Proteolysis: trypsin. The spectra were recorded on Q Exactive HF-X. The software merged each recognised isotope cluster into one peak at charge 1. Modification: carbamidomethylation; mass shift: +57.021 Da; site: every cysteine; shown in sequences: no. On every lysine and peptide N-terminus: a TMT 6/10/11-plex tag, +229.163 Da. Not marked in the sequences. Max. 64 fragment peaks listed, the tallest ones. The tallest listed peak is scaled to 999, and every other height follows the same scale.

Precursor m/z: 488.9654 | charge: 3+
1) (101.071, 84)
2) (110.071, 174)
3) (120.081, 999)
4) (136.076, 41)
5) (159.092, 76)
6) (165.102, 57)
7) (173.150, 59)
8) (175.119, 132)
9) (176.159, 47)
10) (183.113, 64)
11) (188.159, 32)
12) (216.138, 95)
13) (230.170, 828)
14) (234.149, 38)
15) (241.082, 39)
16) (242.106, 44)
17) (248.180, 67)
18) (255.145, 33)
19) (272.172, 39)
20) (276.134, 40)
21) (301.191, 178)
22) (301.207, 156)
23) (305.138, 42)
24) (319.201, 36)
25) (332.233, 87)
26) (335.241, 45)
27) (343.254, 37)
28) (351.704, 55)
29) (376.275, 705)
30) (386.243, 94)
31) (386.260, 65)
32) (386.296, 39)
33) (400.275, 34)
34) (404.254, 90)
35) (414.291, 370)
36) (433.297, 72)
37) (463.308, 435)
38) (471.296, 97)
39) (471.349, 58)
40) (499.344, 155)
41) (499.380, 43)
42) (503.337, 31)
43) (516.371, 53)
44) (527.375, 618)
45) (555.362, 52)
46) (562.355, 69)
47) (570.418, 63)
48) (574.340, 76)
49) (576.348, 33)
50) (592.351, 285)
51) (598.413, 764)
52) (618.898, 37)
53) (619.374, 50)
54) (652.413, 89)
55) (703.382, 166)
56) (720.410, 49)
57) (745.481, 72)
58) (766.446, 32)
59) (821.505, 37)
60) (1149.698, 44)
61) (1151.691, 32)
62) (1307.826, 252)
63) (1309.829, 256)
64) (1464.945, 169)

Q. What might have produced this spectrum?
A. ALLAFQESK, firm

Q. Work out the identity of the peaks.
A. y1 at 376.275; y2 at 463.308; y3 at 592.351; y4 at 720.410; b1 at 301.207; b2 at 414.291; b3 at 527.375; b4 at 598.413; b5 at 745.481; y3-H2O at 574.340; y4-NH3 at 703.382; y4-H2O++ at 351.704; a2 at 386.296; a3 at 499.380; a4 at 570.418; int. FQ at 276.134; imm Q at 101.071; imm F at 120.081; whole tag at 230.170

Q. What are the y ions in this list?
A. y1, y2, y3 and y4.

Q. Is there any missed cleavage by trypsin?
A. Count: 0.